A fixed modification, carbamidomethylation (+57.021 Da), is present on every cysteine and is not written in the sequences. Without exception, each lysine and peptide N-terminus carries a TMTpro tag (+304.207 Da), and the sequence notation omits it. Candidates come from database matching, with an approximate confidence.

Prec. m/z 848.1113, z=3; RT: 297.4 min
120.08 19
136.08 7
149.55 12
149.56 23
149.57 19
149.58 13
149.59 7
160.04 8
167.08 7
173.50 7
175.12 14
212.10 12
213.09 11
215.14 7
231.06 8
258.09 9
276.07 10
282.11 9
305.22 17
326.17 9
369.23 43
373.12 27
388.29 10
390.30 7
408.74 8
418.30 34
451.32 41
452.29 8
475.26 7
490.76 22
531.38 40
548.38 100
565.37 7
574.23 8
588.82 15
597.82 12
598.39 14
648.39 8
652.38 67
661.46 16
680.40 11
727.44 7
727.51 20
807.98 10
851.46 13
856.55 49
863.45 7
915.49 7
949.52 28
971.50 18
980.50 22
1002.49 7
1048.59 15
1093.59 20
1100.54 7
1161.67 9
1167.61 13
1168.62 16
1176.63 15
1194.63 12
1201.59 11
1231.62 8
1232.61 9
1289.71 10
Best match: LLPVEPCDLTEGFDPSVPPR
Posterior probability: 0.99
Other possibilities: none in contention
Theoretical neutral mass: 2541.3110 Da | Precursor error: +0.4 ppm | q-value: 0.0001 | Source protein: Gem-associated protein 2 (Gemin2, Q9CQQ4) | Protein positions: 17-36 | Taxon: Mus musculus | Measured neutral mass: 2541.312 Da
Ions assigned:
120.08 19 immonium F
136.08 7 unknown
149.55 12 unknown
149.56 23 unknown
149.57 19 unknown
149.58 13 unknown
149.59 7 unknown
160.04 8 unknown
167.08 7 unknown
173.50 7 unknown
175.12 14 y(1)
212.10 12 unknown
213.09 11 unknown
215.14 7 unknown
231.06 8 unknown
258.09 9 unknown
276.07 10 unknown
282.11 9 unknown
305.22 17 whole tag
326.17 9 internal PVE
369.23 43 y(3)
373.12 27 internal PCD
388.29 10 unknown
390.30 7 a(1)
408.74 8 unknown
418.30 34 b(1)
451.32 41 unknown
452.29 8 unknown
475.26 7 unknown
490.76 22 unknown
531.38 40 b(2)
548.38 100 unknown
565.37 7 unknown
574.23 8 unknown
588.82 15 unknown
597.82 12 unknown
598.39 14 unknown
648.39 8 unknown
652.38 67 y(6)
661.46 16 unknown
680.40 11 unknown
727.44 7 unknown
727.51 20 b(4)
807.98 10 unknown
851.46 13 unknown
856.55 49 b(5)
863.45 7 unknown
915.49 7 unknown
949.52 28 unknown
971.50 18 y(9)
980.50 22 unknown
1002.49 7 unknown
1048.59 15 unknown
1093.59 20 unknown
1100.54 7 y(10)
1161.67 9 unknown
1167.61 13 unknown
1168.62 16 unknown
1176.63 15 unknown
1194.63 12 unknown
1201.59 11 y(11)
1231.62 8 unknown
1232.61 9 unknown
1289.71 10 unknown
Probable co-eluting peptide: FLDGNELTLADCNLLPK (3+), giving y(1) 451.32, y(2) 548.38, b(2) 565.37, y(3) 661.46, b(3) 680.40, b(5) 851.46, b(6) 980.50, b(7) 1093.59

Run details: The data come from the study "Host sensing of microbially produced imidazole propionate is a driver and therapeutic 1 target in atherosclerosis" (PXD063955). Organism(s): Mus musculus. Proteolytic enzyme: trypsin. Mass spectrometer Orbitrap Fusion, fragmentation HCD.